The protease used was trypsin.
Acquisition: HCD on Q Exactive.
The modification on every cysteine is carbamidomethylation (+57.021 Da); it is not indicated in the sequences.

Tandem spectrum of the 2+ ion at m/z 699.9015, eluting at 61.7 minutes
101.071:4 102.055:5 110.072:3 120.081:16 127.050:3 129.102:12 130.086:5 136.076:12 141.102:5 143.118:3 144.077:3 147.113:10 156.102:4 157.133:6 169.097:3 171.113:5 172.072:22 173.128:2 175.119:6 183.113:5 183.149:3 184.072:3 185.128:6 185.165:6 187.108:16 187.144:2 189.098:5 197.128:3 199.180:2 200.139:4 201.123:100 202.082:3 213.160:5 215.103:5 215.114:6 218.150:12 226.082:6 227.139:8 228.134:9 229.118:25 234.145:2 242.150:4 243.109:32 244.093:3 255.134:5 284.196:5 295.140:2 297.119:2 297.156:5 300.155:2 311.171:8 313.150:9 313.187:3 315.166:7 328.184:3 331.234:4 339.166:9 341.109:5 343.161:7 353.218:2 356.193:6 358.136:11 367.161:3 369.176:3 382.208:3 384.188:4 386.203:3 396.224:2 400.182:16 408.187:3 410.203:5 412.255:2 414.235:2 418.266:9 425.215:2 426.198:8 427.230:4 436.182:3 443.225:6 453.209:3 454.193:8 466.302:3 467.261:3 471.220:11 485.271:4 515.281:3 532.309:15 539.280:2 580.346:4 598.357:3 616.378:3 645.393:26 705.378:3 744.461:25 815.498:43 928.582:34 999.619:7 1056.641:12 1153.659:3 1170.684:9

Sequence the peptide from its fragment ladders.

Precursor record: m/z 699.9015 | charge 2+ | neutral mass 1397.788 Da.

With water plus a proton (19.018) as the starting point, the y ladder from the C-terminus reads:
y1 147.113: +128.095 = K
y2 218.150: +71.037 = A
y3 331.234: +113.084 = L/I
y4 418.266: +87.032 = S
y5 532.309: +114.043 = N
y6 645.393: +113.084 = L/I
y7 744.461: +99.068 = V
y8 815.498: +71.037 = A
y9 928.582: +113.084 = L/I
y10 999.619: +71.037 = A
y11 1056.641: +57.022 = G
y12 1170.684: +114.043 = N
Between the last y ion and the whole peptide (MH+): 228.11 = a gap (could be D + L/I, or E + V, or M + P, in either order)

We read the b series from the N-terminus, starting from a proton (1.007):
b2 229.118: +228.111 = a gap (could be D + L/I, or E + V, or M + P, in either order)
b3 343.161: +114.043 = N
b4 400.182: +57.021 = G
b5 471.220: +71.038 = A

These singly charged ions give only part of the sequence: [228.111 Da]NGALAVLNSLAK. Mass does not tell L from I, so L stands for either.

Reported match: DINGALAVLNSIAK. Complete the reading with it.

228.111: DI, 228.111 by calculation
Total: 1397.788 Da calculated, 1397.788 Da from the precursor.

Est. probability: 99%
Identified fragments: 147.113 = y1, 218.150 = y2, 331.234 = y3, 418.266 = y4, 532.309 = y5, 645.393 = y6, 744.461 = y7, 815.498 = y8, 928.582 = y9, 999.619 = y10, 1056.641 = y11, 1170.684 = y12, 229.118 = b2, 343.161 = b3, 400.182 = b4, 471.220 = b5, 129.102 = y1-18, 130.086 = y1-17, 200.139 = y2-18, 515.281 = y5-17, 1153.659 = y12-17, 453.209 = b5-18, 454.193 = b5-17, 201.123 = a2, 315.166 = a3, 443.225 = a5, 143.118 = int(AV-28), 144.077 = int(NG-28), 157.133 = int(AL-28), 171.113 = int(AV), 172.072 = int(NG), 184.072 = int(NS-18), 185.128 = int(AL), 185.165 = int(VL-28), 202.082 = int(NS), 213.160 = int(VL), 228.134 = int(IN), 242.150 = int(GAL), 243.109 = int(NGA), 284.196 = int(LAV), 313.187 = int(GALA), 356.193 = int(INGA), 386.203 = int(NSIA), 414.235 = int(VLNS)